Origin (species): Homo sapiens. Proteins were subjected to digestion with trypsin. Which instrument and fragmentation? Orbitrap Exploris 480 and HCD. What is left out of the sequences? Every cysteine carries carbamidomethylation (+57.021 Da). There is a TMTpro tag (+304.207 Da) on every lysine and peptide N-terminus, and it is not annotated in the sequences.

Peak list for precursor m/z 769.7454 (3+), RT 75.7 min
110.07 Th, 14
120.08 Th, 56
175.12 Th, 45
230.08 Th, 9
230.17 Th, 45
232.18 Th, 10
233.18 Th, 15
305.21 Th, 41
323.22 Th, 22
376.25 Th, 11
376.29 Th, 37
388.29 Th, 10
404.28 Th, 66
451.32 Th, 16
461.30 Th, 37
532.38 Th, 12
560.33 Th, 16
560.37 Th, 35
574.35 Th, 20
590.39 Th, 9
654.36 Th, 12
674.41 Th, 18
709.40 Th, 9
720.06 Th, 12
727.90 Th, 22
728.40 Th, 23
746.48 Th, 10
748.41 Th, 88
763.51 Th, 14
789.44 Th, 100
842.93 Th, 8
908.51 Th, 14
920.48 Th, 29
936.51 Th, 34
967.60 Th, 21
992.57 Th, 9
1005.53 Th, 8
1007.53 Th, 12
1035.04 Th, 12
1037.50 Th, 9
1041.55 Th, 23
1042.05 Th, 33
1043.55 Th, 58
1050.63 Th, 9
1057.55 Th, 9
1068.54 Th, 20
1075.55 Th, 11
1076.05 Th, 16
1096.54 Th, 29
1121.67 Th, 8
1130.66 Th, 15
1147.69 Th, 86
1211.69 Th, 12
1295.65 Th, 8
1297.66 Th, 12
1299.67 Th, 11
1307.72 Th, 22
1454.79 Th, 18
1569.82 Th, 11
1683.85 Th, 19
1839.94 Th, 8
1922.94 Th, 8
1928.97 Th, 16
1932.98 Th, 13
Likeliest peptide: VGVNDFCPM(ox)GFGVKR
Chance of being right: 0.99
Mods: oxidation on M9 | Formula: C90[13C]14H165N23[15N]4O27S2 | Monoisotopic mass: 2306.2161 Da | Bond coverage: 10 of 14 | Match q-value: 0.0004 | Source protein: Biglycan (BGN, P21810) | Protein positions: 315-329 | Protein's organism: Homo sapiens | Observed mass: 2306.214 Da
Annotation:
120.08  imm. F
175.12  y1
305.21  cleaved tag
376.29  a1
404.28  b1
461.30  b2
532.38  a3
560.37  b3
590.39  y2-NH3
674.41  b4
746.48  y4-NH3
748.41  p-CH4SO^3
763.51  y4
789.44  b5
908.51  a6
936.51  b6
967.60  y6
1050.63  y7-CH4SO
1068.54  a7
1096.54  b7
1147.69  y8-CH4SO
1211.69  y8
1307.72  y9-CH4SO
1454.79  y10-CH4SO
1569.82  y11-CH4SO
1683.85  y12-CH4SO
1839.94  y14-CH4SO